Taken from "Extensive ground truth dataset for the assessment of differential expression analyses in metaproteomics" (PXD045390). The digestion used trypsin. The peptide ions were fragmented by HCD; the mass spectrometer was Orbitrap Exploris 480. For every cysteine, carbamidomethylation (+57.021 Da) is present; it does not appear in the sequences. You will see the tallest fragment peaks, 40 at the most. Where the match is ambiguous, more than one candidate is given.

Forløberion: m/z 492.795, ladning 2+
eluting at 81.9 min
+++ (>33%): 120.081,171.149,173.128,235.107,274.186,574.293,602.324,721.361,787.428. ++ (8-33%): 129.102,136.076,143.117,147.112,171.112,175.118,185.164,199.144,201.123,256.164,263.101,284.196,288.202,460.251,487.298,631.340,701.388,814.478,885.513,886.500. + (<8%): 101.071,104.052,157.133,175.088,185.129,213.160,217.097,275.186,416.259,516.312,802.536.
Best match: VALVDAIAGR
Probability correct: 99%
Mods: none
Theoretical neutral mass: 983.5764 Da
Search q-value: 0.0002
Peaks accounted for: 175.118 (y1); 416.259 (y4); 487.298 (y5); 602.324 (y6); 701.388 (y7); 814.478 (y8); 885.513 (y9); 171.112 (b2); 284.196 (b3); 143.117 (a2)
Probably mixed in: VVGVDIDIR [z=2] - 199.144 (b2); 256.164 (b3); 288.202 (y2); 516.312 (y4); 631.340 (y5); 787.428 (y7); 886.500 (y8)